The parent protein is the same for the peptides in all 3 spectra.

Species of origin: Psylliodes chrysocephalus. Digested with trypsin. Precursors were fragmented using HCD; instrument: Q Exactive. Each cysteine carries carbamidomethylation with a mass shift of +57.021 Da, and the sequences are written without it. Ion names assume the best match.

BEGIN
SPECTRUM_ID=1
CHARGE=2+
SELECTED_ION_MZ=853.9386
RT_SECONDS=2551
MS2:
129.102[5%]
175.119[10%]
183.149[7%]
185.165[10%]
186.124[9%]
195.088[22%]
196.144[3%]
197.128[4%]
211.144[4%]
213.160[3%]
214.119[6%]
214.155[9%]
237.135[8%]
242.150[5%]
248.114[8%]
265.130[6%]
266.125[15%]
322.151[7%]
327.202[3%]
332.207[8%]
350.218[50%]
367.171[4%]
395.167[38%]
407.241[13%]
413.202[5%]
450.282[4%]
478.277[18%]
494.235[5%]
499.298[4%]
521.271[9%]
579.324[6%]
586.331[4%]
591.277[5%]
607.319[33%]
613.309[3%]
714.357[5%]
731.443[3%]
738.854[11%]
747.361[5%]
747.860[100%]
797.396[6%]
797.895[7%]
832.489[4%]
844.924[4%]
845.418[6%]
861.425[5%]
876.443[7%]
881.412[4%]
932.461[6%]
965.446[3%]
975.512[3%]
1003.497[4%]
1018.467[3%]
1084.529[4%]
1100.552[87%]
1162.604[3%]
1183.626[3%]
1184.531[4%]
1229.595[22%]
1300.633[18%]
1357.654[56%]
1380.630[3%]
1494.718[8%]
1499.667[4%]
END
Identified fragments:
y1: 175.119
y4: 613.309
y5: 714.357
y6: 861.425
y7: 932.461
y8: 1003.497
y9: 1100.552
y10: 1229.595
y11: 1300.633
y12: 1357.654
y13: 1494.718
y13 2+: 747.860
y14 2+: 797.396
b2: 213.160
b3: 350.218
b4: 407.241
b5: 478.277
b6: 607.319
y13-H2O 2+: 738.854
b3-H2O: 332.207
b10-H2O: 975.512
a2: 185.165
a5: 450.282
a6: 579.324
precursor-H2O 2+: 844.924
precursor-NH3 2+: 845.418
internal HG: 195.088
internal VH: 237.135
internal HGA: 266.125
internal HGAE: 395.167
y14 2+ isotope: 797.895
Leading candidate: IVHGAEPAAFTQYFR
ID confidence: firm, 99%

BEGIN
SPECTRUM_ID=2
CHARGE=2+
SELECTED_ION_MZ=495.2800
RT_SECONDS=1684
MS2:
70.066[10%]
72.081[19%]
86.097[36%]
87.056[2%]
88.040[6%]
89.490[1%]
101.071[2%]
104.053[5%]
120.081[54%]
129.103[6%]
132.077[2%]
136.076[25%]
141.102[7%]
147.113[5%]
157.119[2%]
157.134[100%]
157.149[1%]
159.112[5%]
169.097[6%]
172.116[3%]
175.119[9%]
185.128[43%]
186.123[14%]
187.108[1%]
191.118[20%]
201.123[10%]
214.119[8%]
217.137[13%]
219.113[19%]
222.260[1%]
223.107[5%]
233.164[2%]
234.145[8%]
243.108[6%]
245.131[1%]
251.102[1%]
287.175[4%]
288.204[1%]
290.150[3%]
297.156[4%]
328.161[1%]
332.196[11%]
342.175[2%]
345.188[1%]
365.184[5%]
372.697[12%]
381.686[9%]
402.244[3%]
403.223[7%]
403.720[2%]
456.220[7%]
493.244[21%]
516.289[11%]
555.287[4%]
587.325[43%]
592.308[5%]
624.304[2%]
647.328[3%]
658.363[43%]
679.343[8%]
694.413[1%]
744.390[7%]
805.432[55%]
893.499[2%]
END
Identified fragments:
y1: 175.119
y2: 288.204
y3: 402.244
y4: 516.289
y5: 587.325
y6: 658.363
y7: 805.432
y7 2+: 403.223
b2: 185.128
b3: 332.196
a2: 157.134
internal FA-CO: 191.118
internal FA: 219.113
internal FAA: 290.150
internal NNI: 342.175
imm. L/I: 86.097
imm. N: 87.056
imm. F: 120.081
Leading candidate: AIFAANNIR
ID confidence: firm, 99%

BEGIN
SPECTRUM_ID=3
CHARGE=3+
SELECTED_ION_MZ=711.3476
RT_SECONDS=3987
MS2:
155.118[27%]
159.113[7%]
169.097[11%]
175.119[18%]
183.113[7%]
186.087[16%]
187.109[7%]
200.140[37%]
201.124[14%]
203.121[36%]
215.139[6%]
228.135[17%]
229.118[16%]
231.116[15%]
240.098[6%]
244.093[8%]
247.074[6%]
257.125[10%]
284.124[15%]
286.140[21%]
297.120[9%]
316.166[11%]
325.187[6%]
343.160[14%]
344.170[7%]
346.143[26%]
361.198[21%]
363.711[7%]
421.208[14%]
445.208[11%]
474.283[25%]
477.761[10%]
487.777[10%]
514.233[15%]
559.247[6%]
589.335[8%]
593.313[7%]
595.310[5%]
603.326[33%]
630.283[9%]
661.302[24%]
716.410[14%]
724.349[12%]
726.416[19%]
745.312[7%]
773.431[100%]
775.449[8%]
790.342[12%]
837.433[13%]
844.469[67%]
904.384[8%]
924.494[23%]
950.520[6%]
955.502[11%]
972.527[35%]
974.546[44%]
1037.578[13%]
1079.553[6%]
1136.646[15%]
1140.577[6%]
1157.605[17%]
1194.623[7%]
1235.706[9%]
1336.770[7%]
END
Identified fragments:
y1: 175.119
y2: 361.198
y3: 474.283
y4: 603.326
y5: 716.410
y6: 773.431
y7: 844.469
y8: 972.527
y10: 1157.605
b2: 231.116
b3: 346.143
b5: 514.233
b6: 661.302
b7: 790.342
b8: 904.384
y2-NH3: 344.170
y8-NH3: 955.502
y8-H2O 2+: 477.761
y10-NH3: 1140.577
a2: 203.121
internal PA: 169.097
internal NA: 186.087
internal EN: 244.093
internal MD: 247.074
internal QQ: 257.125
internal DPA: 284.124
internal PAF: 316.166
internal PAFE: 445.208
internal PAFEN: 559.247
Leading candidate: VMDPAFENAGQQAGLEIWR
ID confidence: firm, 99%

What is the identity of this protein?
Gelsolin-like domain-containing protein (PSYICH_LOCUS4368, A0A9P0G7W8).

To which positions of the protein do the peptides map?
VMDPAFENAGQQAGLEIWR (60-78), AIFAANNIR (246-254), IVHGAEPAAFTQYFR (391-405).

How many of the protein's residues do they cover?
The peptides include 43 of the 539 residues of the protein (8%).